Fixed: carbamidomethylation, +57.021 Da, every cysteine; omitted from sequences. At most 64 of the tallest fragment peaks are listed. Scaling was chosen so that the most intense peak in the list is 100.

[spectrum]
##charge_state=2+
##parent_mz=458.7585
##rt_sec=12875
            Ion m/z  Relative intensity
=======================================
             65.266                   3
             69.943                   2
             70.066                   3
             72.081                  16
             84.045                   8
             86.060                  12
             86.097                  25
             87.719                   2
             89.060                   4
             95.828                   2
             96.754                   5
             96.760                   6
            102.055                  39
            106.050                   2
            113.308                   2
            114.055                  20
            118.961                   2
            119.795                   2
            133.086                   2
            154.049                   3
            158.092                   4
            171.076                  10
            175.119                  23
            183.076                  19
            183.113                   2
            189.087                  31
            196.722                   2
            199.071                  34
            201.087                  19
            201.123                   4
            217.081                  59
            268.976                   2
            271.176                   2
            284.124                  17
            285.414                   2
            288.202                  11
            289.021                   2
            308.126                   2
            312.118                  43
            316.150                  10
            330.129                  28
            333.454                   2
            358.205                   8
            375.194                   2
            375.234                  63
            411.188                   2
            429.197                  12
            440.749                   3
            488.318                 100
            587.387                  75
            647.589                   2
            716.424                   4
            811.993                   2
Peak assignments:
* 175.119 = y_1
* 288.202 = y_2
* 375.234 = y_3
* 488.318 = y_4
* 587.387 = y_5
* 716.424 = y_6
* 114.055 = b_1
* 201.087 = b_2
* 330.129 = b_3
* 429.197 = b_4
* 158.092 = y_1-NH3
* 271.176 = y_2-NH3
* 358.205 = y_3-NH3
* 183.076 = b_2-H2O
* 312.118 = b_3-H2O
* 411.188 = b_4-H2O
* 86.060 = a_1
* 183.113 = int(IS-H2O)
* 189.087 = int(SE-CO)
* 199.071 = int(SE-H2O)
* 201.123 = int(IS)
* 217.081 = int(SE)
* 316.150 = int(SEV)
* 72.081 = imm V
* 84.045 = imm E-H2O
* 86.097 = imm L/I
* 102.055 = imm E
Assignment: [+42.0106]-ASEVISLR
Confidence in the match: 99%
Runners-up: none close
Mods: acetylation on the N-terminus
Elemental formula: C39H69N11O14
Monoisotopic mass: 915.5025 Da
Precursor mass error: -0.1 ppm
Bond coverage: 7 of 7
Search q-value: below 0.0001
Source protein: Small ribosomal subunit protein RACK1 (TRIADDRAFT_37621, B3RW27)

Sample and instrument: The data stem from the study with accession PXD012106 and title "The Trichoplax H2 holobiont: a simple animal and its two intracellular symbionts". Taxonomy: Trichoplax sp. H2. Experimental condition: material: whole animals. Peptides were produced with trypsin as the protease. Instrument used: Q Exactive. Fragmentation used: HCD.